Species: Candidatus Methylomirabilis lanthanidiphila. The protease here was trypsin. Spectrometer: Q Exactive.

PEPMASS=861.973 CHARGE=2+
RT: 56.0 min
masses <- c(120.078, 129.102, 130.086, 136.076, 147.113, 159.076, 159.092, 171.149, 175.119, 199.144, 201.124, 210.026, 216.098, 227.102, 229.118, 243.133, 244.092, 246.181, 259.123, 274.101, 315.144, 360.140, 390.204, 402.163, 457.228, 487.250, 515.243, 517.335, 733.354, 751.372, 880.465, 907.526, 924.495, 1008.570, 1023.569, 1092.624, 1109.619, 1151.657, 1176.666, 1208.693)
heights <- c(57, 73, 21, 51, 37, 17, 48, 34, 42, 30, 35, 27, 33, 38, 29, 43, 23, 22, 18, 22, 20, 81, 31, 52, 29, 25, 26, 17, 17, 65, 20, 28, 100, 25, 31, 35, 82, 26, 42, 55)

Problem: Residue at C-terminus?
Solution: Lysine, i.e. K.

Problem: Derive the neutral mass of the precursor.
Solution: 1721.931 Da; that is (m/z − 1.00728) times 2.

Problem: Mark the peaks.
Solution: y1+ at 147.113, y2+ at 246.181, y5+ at 517.335, y9+ at 907.526, y10+ at 1008.570, y11+ at 1109.619, y12+ at 1208.693, b2+ at 159.076, b3+ at 274.101, b4+ at 402.163, b5+ at 515.243, y1-H2O+ at 129.102, y1-NH3+ at 130.086, a5+ at 487.250, int. TGG at 216.098, imm. Y at 136.076

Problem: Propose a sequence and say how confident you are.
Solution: TGDQIVTTGGLYGTIVK [almost certain]